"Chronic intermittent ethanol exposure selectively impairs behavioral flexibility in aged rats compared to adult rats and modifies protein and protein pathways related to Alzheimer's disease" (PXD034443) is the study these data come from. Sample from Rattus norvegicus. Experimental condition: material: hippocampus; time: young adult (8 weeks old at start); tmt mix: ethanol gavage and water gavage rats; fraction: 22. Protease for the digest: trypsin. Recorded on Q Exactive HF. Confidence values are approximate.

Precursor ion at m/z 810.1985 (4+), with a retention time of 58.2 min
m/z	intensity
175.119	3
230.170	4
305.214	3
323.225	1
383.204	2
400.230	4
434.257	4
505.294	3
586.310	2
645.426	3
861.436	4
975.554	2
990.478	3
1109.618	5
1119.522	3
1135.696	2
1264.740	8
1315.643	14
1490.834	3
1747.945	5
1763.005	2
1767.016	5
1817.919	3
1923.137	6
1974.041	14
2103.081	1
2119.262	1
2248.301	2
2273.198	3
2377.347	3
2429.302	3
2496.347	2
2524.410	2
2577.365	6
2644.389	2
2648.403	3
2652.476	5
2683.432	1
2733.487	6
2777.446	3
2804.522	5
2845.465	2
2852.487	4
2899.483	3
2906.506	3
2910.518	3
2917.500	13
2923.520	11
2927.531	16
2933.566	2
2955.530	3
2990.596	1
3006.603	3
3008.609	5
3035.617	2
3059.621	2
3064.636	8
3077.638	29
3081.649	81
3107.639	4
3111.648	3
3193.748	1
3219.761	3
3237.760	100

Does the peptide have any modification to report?
Yes, namely a TMTpro tag on the N-terminus, a TMTpro tag on K5 and a TMTpro tag on K9.

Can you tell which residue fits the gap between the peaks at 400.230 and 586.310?
The residue matching the gap of 186.080 is tryptophan (W), residue mass 186.079.

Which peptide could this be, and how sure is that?
* [+304.2071]-EAPTK[+304.2071]EPEK[+304.2071]PVEEFQWPQR | 99%

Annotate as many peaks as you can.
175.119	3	y1
230.170	4	n/a
305.214	3	tag ion
323.225	1	n/a
383.204	2	y3-NH3
400.230	4	y3
434.257	4	b1
505.294	3	b2
586.310	2	y4
645.426	3	n/a
861.436	4	y6
975.554	2	n/a
990.478	3	y7
1109.618	5	n/a
1119.522	3	y8
1135.696	2	b5
1264.740	8	b6
1315.643	14	y10
1490.834	3	b8
1747.945	5	y11
1763.005	2	n/a
1767.016	5	n/a
1817.919	3	n/a
1923.137	6	b9
1974.041	14	y13
2103.081	1	y14
2119.262	1	b11
2248.301	2	b12
2273.198	3	n/a
2377.347	3	b13
2429.302	3	n/a
2496.347	2	n/a
2524.410	2	b14
2577.365	6	n/a
2644.389	2	n/a
2648.403	3	n/a
2652.476	5	b15
2683.432	1	n/a
2733.487	6	y17
2777.446	3	n/a
2804.522	5	y18
2845.465	2	n/a
2852.487	4	n/a
2899.483	3	n/a
2906.506	3	n/a
2910.518	3	n/a
2917.500	13	n/a
2923.520	11	n/a
2927.531	16	n/a
2933.566	2	n/a
2955.530	3	n/a
2990.596	1	n/a
3006.603	3	n/a
3008.609	5	n/a
3035.617	2	n/a
3059.621	2	n/a
3064.636	8	n/a
3077.638	29	n/a
3081.649	81	n/a
3107.639	4	n/a
3111.648	3	n/a
3193.748	1	n/a
3219.761	3	n/a
3237.760	100	precursor